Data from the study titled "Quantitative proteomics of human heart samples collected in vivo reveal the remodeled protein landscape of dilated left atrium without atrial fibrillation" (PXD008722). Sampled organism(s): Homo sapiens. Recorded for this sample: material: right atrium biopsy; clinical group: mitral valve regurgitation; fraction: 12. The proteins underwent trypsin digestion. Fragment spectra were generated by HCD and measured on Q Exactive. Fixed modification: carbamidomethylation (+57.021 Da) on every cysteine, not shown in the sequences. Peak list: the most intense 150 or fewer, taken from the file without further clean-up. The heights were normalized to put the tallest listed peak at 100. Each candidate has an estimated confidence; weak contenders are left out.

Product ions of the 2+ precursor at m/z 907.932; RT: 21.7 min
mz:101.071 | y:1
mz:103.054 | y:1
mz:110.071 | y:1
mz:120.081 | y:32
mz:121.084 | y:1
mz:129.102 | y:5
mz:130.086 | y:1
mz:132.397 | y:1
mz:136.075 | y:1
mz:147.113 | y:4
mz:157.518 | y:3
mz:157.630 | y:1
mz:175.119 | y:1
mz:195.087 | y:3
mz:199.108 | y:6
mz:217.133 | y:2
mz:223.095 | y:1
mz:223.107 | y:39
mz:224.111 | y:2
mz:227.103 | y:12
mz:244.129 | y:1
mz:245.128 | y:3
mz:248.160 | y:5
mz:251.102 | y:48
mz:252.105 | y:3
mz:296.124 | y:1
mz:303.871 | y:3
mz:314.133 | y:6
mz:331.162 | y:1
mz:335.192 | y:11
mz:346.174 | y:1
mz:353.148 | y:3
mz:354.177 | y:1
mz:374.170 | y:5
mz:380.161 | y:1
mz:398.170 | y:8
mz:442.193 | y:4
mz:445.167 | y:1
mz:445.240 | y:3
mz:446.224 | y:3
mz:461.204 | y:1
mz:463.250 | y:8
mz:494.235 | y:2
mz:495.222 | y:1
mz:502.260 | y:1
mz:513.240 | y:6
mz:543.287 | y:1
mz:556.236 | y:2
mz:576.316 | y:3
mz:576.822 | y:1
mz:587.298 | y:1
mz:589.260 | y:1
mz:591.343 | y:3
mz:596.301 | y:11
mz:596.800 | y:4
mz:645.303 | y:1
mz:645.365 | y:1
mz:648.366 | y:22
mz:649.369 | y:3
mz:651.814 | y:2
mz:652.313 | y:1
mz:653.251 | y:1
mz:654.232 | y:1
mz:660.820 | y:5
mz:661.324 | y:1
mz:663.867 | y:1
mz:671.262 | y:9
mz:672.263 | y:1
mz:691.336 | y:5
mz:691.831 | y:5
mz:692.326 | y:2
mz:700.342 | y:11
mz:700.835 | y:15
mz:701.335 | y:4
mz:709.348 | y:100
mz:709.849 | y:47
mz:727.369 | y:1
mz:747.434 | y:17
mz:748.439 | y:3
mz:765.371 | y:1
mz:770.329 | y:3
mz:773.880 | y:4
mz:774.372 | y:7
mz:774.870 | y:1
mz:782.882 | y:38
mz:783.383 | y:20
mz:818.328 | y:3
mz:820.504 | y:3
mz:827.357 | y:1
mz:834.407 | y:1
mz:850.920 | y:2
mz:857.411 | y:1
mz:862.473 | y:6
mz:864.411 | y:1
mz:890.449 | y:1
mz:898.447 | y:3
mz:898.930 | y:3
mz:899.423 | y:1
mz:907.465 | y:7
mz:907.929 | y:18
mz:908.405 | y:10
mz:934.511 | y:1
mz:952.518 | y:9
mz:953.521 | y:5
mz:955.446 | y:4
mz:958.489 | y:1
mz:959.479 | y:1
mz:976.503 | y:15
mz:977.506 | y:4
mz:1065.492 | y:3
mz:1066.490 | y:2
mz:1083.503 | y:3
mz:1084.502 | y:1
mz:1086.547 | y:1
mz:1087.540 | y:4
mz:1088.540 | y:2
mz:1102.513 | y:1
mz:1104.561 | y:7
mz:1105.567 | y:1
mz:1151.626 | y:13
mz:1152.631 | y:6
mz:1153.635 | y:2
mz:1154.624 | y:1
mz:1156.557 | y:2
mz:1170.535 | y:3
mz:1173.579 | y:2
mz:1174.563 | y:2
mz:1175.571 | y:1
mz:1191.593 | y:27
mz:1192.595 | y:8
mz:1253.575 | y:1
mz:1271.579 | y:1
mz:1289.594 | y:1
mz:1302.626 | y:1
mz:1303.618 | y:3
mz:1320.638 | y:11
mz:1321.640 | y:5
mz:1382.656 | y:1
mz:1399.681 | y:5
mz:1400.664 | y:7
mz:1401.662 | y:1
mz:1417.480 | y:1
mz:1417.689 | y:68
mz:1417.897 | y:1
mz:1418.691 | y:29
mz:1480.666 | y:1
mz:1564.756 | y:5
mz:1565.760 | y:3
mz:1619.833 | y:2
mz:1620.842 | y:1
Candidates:
1. SYFPESQNDVGKQSTK 0.99
Modifications: none
Elemental formula: C78H119N21O29
Intensity explained: 83%
Backbone bonds with an ion: 14 of 15
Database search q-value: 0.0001
Protein: Ankyrin-3 (ANK3, Q12955)
Location: 4265-4280
Species: Homo sapiens
Order not fixed by the main ion series: N8-D9
Peak annotations:
m/z 709.35: y13^2
m/z 1417.69: y13
m/z 251.10: b2
m/z 709.85: y13^2 isotope
m/z 223.11: a2
m/z 782.88: y14^2
m/z 120.08: imm. F
m/z 1418.69: y13 isotope
m/z 1191.59: y11
m/z 648.37: y6
m/z 783.38: y14^2 isotope
m/z 907.93: precursor^2
m/z 747.43: y7
m/z 700.84: y13-17^2
m/z 976.50: y9
m/z 227.10: int PE
m/z 700.34: y13-18^2
m/z 596.30: y11^2
m/z 335.19: y3
m/z 1320.64: y12
m/z 671.26: int PESQND
m/z 398.17: b3
m/z 1192.60: y11 isotope
m/z 463.25: y4
m/z 774.37: y14-17^2
m/z 1400.66: y13-17
m/z 1104.56: y10
m/z 199.11: int PE-28
m/z 314.13: int PES
m/z 1399.68: y13-18
m/z 1564.76: y14
m/z 374.17: int FPE
m/z 248.16: y2
m/z 1321.64: y12 isotope
m/z 129.10: y1-18
m/z 660.82: y12^2
m/z 147.11: y1
m/z 701.34: y13-17^2 isotope
m/z 977.51: y9 isotope
m/z 596.80: y11^2 isotope
m/z 1087.54: y10-17
m/z 773.88: y14-18^2
m/z 442.19: int PESQ
m/z 649.37: y6 isotope
m/z 1565.76: y14 isotope
m/z 898.93: precursor-18^2
m/z 748.44: y7 isotope
m/z 252.11: b2 isotope
m/z 445.24: y4-18
m/z 446.22: y4-17
m/z 591.34: y5
m/z 245.13: int FP
m/z 1303.62: y12-17
m/z 224.11: a2 isotope
m/z 217.13: int FP-28
m/z 1174.56: y11-17
m/z 556.24: int PESQN
m/z 1088.54: y10-17 isotope
m/z 1173.58: y11-18
m/z 651.81: y12-18^2
m/z 130.09: y1-17
m/z 1086.55: y10-18
m/z 774.87: y14-17^2 isotope
m/z 959.48: y9-17
m/z 121.08: imm. F isotope
m/z 652.31: y12-18^2 isotope
m/z 1401.66: y13-17 isotope
m/z 445.17: int SQND
m/z 461.20: int FPES
m/z 1105.57: y10 isotope
m/z 495.22: b4
m/z 661.32: y12^2 isotope
m/z 672.26: int PESQND isotope
m/z 1175.57: y11-17 isotope
m/z 296.12: int PES-18
m/z 136.08: imm. Y
m/z 1302.63: y12-18
m/z 587.30: y11-18^2
m/z 101.07: imm. Q
m/z 380.16: b3-18
m/z 1480.67: b13
m/z 864.41: y15^2
m/z 958.49: y9-18